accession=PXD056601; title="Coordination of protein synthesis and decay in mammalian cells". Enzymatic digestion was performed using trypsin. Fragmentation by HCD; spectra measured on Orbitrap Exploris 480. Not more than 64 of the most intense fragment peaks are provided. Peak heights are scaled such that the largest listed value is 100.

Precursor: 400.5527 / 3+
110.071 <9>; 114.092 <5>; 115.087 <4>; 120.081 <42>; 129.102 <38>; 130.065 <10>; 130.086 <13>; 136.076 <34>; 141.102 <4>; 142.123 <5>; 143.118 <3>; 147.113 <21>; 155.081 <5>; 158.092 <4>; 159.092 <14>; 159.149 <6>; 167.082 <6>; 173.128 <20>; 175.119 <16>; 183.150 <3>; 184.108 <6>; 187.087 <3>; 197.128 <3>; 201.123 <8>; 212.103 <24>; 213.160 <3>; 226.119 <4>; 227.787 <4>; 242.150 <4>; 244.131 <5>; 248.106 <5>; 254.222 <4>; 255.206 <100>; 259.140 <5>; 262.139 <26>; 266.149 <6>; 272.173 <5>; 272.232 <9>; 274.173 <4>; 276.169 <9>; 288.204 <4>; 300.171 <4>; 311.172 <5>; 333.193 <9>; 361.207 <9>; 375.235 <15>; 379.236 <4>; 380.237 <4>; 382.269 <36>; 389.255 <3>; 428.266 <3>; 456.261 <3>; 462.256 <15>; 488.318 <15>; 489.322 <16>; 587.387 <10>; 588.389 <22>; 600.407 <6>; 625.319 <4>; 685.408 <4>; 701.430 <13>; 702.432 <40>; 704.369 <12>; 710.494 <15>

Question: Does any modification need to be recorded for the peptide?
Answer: No, none to report.

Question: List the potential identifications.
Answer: FKLWYTVDK - high

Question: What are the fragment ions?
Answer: 120.08 [F immonium]; 129.10 [y1-H2O]; 130.09 [y1-NH3]; 136.08 [Y immonium]; 147.11 [y1]; 159.09 [W immonium]; 244.13 [y2-H2O]; 259.14 [b2-NH3]; 262.14 [y2]; 276.17 [b2]; 361.21 [y3]; 389.26 [b3]; 428.27 [internal KLW]; 462.26 [y4]; 625.32 [y5]